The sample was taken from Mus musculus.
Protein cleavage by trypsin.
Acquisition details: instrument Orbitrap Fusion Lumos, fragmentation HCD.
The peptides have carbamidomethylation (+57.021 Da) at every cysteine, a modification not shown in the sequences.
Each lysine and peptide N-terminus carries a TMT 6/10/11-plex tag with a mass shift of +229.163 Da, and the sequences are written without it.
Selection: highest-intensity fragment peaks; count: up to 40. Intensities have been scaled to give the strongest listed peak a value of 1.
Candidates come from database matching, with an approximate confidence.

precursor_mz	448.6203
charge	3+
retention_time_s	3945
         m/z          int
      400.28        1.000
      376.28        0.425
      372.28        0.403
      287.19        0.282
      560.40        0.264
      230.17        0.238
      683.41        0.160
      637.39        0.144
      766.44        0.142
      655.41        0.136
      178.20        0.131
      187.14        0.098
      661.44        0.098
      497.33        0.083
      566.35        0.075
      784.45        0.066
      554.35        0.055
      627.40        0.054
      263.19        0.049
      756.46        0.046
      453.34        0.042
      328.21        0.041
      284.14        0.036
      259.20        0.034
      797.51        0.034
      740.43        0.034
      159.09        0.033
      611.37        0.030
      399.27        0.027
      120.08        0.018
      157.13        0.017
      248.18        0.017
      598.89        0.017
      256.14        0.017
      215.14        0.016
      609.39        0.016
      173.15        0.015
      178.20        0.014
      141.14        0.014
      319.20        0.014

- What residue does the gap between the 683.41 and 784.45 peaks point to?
  Here the gap is 101.04, a match for threonine (T) with its residue mass of 101.05.

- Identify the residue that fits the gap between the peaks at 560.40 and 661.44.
  The step is 101.04; threonine (T) has residue mass 101.05 and matches it.

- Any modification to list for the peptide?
  Nope.

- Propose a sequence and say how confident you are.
  GLPWTLAK
How sure: 99%

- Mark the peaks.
  imm(W) (159.09) | internal TL-CO (187.14) | internal TL (215.14) | cleaved tag (230.17) | internal PW-CO (256.14) | a1 (259.20) | internal PW (284.14) | b1 (287.19) | a2 (372.28) | y1 (376.28) | b2 (400.28) | b3 (497.33) | y3 (560.40) | a4 (655.41) | y4 (661.44) | b4 (683.41) | a5 (756.46) | b5-H2O (766.44) | b5 (784.45)

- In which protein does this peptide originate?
  Oxaloacetate tautomerase FAHD1, mitochondrial (Fahd1, Q8R0F8), residues 113 to 120.

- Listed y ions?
  y1, y3 and y4.